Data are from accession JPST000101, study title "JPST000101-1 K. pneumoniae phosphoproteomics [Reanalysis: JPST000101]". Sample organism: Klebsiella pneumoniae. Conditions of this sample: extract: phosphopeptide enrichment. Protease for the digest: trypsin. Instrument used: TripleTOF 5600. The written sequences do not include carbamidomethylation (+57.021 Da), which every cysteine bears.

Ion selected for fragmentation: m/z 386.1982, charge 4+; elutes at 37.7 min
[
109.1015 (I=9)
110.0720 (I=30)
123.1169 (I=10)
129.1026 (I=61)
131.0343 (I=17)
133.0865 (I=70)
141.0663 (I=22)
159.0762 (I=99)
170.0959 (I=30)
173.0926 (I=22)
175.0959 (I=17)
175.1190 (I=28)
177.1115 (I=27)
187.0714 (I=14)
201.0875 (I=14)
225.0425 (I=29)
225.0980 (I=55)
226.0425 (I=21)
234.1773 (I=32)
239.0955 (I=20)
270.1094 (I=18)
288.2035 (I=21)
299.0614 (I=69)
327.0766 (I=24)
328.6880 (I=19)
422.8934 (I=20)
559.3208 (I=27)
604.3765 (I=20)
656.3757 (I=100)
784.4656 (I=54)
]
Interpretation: DAAESHFKPGDVLR (prob. 90%)
Modified residues: none
Chemical formula: C67H104N20O22
Calculated monoisotopic mass: 1540.7634 Da
Mass error: +0.2 ppm
Explained intensity: 41%
Bonds covered: 6 of 13
Source protein: N(4)-acetylcytidine amidohydrolase (KPN78578_32640, A6TDQ4)
Neutral mass: 1540.764 Da
Labelled peaks: 110.0720 = immonium H, 159.0762 = a2, 175.1190 = y1, 187.0714 = b2, 270.1094 = int(PGD), 288.2035 = y2, 328.6880 = y6^2, 559.3208 = y5, 656.3757 = y6, 784.4656 = y7